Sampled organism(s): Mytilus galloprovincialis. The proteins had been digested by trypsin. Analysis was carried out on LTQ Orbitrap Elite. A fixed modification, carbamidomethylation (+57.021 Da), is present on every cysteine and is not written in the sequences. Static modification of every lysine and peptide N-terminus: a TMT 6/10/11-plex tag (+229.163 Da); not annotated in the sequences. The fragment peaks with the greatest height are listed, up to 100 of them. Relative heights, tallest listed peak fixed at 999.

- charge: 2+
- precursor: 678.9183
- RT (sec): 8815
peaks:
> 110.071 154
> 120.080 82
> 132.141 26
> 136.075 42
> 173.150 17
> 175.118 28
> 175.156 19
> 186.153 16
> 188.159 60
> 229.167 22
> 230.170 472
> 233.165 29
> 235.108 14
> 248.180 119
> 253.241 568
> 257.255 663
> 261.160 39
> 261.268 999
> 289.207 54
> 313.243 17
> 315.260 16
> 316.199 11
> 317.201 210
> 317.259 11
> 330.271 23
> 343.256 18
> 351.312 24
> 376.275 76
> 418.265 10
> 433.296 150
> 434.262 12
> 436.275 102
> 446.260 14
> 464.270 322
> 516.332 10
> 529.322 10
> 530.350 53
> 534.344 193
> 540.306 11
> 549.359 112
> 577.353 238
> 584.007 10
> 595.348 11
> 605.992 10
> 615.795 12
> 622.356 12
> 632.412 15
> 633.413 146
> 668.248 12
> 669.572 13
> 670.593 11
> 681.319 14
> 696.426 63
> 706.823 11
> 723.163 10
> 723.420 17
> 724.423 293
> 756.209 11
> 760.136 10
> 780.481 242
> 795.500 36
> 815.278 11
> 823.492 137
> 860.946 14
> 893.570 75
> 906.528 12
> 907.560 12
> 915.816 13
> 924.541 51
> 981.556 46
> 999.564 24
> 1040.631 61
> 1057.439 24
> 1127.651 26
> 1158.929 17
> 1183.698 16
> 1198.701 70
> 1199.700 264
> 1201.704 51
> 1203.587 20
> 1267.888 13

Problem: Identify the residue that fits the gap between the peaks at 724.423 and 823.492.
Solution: With a residue mass of 99.068, valine (V) matches the gap of 99.069.

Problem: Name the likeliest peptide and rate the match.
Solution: {"SFIFVTGK": "99%"}

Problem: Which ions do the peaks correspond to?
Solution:
m/z 120.080: Imm-F
m/z 230.170: intact tag
m/z 289.207: a1
m/z 317.201: b1
m/z 376.275: y1
m/z 433.296: y2
m/z 436.275: a2
m/z 446.260: b2-H2O
m/z 464.270: b2
m/z 516.332: y3-H2O
m/z 534.344: y3
m/z 549.359: a3
m/z 577.353: b3
m/z 633.413: y4
m/z 696.426: a4
m/z 724.423: b4
m/z 780.481: y5
m/z 795.500: a5
m/z 823.492: b5
m/z 893.570: y6
m/z 906.528: b6-H2O
m/z 924.541: b6
m/z 981.556: b7
m/z 1040.631: y7

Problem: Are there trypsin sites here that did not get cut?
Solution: No site was missed.

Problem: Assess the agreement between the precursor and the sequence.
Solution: Against the calculated m/z of 678.9182, the error is +0.1 ppm.

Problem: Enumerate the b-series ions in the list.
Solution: b1, b2, b3, b4, b5, b6 and b7.